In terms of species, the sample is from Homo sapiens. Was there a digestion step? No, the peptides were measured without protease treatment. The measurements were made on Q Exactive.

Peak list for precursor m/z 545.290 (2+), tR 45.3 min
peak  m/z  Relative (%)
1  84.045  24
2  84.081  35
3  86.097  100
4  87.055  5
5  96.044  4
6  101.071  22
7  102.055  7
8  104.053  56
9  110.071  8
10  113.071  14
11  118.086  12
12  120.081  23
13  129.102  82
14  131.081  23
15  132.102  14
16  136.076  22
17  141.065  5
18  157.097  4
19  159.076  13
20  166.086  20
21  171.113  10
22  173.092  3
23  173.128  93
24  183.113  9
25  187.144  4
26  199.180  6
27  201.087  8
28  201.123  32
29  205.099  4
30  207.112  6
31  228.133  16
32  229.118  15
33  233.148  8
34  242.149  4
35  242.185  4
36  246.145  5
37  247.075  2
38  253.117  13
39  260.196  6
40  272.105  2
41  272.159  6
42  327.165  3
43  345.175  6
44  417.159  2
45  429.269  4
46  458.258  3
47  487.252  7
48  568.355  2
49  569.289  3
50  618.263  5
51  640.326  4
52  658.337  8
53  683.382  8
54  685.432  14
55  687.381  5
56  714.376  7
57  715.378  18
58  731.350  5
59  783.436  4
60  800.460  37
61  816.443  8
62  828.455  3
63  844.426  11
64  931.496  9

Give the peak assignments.
84.045 [imm. Q-NH3]; 86.097 [imm. L/I]; 101.071 [imm. Q]; 104.053 [imm. M]; 118.086 [y1]; 131.081 [a2]; 141.065 [b2-H2O]; 159.076 [b2]; 228.133 [y2-H2O]; 229.118 [y2-NH3]; 246.145 [y2]; 272.105 [b3-H2O]; 618.263 [b6]; 685.432 [y6]; 731.350 [b7]; 783.436 [y7-NH3]; 800.460 [y7]; 816.443 [a8]; 844.426 [b8]; 931.496 [y8]

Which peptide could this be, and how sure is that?
GTMDGRILQV
Est. probability: 99%

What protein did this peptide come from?
Macrophage-stimulating protein receptor (MST1R, Q04912), residues 465 to 474.

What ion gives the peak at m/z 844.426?
m/z: 844.426 | Ion: b8 | Description: the first 8 residues (GTMDGRIL), charge 1+

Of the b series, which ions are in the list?
b2, b6, b7 and b8.

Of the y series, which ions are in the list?
y1, y2, y6, y7 and y8.